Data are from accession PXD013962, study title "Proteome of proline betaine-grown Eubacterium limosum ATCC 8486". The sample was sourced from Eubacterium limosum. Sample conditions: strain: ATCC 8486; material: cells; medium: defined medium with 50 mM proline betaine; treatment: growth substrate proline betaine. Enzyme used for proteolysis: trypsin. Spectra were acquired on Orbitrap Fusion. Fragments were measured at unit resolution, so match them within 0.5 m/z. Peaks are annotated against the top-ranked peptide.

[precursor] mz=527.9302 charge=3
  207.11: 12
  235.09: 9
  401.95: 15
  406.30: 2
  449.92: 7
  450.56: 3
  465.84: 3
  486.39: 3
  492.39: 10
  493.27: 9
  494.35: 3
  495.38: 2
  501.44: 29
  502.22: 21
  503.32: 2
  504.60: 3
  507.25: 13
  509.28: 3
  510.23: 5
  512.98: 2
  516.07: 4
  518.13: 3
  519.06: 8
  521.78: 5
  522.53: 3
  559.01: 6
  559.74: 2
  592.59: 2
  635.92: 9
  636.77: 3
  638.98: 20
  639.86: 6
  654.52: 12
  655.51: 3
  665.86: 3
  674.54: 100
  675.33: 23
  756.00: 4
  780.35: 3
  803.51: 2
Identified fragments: 406.30: y3+ +VC(cam)K, 401.95: y7++, 465.84: y8++ +K, 559.01: y10++ +EG, 638.98: y11++ +C(cam), 674.54: y12++ +A, 756.00: y13++ +Y, 235.09: b2+ +AY, 780.35: b7+, 207.11: a2+
Best match: AYAC(cam)EGKPSVLVC(cam)K
Confidence: 0.99
Lower-ranked matches: none close
Modified residues: carbamidomethylation on C4 and carbamidomethylation on C13; Elemental formula: C68H112N18O21S2; Calculated monoisotopic mass: 1580.7691 Da; Error: -0.2 ppm; Matched intensity: 46%; Bonds covered: 7 of 13; Measured neutral mass: 1580.769 Da; Order taken from the database: E5-G6, P8-L11, V12-K14